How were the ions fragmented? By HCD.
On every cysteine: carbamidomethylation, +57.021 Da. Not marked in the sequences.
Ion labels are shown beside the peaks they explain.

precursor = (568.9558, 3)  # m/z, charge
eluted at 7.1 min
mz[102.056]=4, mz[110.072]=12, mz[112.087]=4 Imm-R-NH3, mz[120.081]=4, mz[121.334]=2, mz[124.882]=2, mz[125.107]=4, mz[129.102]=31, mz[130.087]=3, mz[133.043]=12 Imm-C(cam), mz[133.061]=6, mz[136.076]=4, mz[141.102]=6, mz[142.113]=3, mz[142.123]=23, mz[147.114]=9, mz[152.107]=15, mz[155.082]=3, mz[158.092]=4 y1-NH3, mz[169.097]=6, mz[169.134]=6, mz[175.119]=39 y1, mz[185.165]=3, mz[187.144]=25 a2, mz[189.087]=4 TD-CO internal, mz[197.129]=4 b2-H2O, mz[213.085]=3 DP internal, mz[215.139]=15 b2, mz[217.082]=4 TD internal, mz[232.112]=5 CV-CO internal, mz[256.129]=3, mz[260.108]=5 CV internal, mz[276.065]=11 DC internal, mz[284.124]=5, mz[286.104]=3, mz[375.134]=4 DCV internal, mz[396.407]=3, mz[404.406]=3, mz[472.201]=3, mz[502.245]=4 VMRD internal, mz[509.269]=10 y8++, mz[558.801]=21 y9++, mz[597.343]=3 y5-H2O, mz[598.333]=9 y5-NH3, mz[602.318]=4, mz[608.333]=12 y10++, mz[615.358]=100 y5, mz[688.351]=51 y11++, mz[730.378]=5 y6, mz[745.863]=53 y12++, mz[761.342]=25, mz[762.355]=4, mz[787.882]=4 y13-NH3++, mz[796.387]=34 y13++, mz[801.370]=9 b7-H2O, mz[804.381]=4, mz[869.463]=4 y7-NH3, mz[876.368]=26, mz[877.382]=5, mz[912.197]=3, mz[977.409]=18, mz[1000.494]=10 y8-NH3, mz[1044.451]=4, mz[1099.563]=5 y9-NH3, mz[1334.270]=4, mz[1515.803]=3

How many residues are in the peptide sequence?
14 residues in total.

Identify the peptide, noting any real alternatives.
LTDCVVMRDPNTKR, probability 99%

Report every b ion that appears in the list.
b2.

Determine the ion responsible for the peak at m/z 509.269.
m/z 509.269: y8++, the last 8 residues (MRDPNTKR), charge 2+.

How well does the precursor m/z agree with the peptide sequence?
The error is +0.5 ppm, given a calculated m/z of 568.9555.

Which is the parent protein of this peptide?
Heterogeneous nuclear ribonucleoprotein A1 (HNRNPA1, P09651), residues 40 to 53; the same sequence is also encoded elsewhere (other genes: 2).